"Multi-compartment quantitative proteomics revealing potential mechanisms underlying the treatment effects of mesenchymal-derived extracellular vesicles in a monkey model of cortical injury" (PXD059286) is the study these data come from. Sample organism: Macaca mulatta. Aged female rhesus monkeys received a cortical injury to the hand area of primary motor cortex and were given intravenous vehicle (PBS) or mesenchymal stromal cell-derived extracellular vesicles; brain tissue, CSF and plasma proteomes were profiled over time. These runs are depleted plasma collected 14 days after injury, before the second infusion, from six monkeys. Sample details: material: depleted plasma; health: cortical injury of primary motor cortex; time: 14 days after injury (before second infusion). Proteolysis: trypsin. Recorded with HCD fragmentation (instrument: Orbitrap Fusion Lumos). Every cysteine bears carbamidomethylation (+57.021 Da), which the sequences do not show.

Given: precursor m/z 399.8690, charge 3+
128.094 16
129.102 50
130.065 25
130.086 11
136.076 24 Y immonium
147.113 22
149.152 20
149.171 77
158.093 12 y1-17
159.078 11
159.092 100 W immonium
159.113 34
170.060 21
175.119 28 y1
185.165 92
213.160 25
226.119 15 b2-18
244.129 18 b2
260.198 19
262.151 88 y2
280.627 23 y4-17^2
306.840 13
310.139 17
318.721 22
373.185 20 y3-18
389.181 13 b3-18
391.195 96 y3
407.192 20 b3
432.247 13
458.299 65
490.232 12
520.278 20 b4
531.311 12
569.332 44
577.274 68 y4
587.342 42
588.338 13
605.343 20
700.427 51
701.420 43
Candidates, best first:
1. DKYLTWESR: 0.99
Modified residues: none
Mass error: +2.2 ppm
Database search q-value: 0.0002
Observed mass: 1196.585 Da
Stretches of unproven order: D1-K2